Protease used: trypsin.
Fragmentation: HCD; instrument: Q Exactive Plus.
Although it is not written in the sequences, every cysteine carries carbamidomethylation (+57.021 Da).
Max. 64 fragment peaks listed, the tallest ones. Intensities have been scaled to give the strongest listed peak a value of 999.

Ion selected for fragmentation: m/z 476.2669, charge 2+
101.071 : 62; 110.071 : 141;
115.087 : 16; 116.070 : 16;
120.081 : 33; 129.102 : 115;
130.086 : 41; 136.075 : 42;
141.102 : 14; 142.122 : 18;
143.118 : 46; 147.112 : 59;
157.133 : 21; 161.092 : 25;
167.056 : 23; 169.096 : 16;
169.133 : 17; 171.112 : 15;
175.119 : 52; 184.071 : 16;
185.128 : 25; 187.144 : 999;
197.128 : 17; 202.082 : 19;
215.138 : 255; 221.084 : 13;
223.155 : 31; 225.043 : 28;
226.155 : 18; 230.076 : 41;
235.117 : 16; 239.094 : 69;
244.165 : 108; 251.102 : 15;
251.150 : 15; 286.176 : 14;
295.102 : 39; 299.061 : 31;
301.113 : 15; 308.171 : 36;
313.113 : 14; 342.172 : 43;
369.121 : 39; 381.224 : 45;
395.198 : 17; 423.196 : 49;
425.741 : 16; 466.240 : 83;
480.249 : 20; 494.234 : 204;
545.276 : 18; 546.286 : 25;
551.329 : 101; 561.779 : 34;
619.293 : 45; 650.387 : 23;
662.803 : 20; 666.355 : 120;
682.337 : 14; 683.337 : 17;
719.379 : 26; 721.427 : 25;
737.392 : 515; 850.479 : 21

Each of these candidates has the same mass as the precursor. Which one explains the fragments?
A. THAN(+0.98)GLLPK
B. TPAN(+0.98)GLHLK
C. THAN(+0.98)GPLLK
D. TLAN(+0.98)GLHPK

Answer: D (TLAN(+0.98)GLHPK). The matched b and y ions number 4 for A, 3 for B, 3 for C and 10 for D.

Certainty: 0.99
Fragment ions: H immonium at 110.07, y1-H2O+ at 129.10, y1-NH3+ at 130.09, int(GL-CO) at 143.12, y1+ at 147.11, int(LA-CO) at 157.13, int(GL) at 171.11, int(LA) at 185.13, a2+ at 187.14, b2-H2O+ at 197.13, b2+ at 215.14, int(LH-CO) at 223.16, y2-H2O+ at 226.16, int(HP) at 235.12, y2+ at 244.17, int(LH) at 251.15, b3+ at 286.18, int(GLH) at 308.17, y3+ at 381.22, int(N(+0.98)GLH) at 423.20, y8++ at 425.74, y5+ at 551.33, y6+ at 666.36, y7+ at 737.39, y8+ at 850.48